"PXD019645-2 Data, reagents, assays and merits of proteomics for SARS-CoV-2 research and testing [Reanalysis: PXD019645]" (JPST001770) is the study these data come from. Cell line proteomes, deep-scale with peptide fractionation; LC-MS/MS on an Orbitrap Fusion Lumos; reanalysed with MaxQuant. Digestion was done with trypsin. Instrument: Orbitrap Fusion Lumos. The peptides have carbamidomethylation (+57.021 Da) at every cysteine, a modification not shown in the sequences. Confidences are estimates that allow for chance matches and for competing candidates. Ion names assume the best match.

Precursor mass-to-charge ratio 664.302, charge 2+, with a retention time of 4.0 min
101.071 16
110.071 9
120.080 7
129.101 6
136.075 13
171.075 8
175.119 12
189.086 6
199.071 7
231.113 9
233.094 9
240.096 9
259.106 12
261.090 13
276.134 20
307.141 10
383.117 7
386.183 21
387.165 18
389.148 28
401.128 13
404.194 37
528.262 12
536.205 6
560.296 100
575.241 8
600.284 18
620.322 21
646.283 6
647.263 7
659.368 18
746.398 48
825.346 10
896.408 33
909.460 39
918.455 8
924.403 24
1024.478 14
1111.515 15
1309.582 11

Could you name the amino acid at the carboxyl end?
Arginine, i.e. R.

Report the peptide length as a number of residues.
A total of 11 residues.

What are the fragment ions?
{"y1+": 175.119, "y4+": 560.296, "y5+": 659.368, "y6+": 746.398, "y7+": 909.460, "y8+": 1024.478, "y9+": 1111.515, "b2-H2O+": 199.071, "b4-H2O+": 401.128, "a2+": 189.086, "int PCK": 386.183, "Y immonium": 136.075}

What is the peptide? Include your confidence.
ESSDYSVPCKR
Match confidence: 0.99

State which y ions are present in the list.
y1, y4, y5, y6, y7, y8 and y9.

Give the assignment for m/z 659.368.
What appears at m/z 659.368 is y5+, namely the last 5 residues (VPCKR), charge 1+.

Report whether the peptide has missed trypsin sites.
1, on the C-terminal side of K10.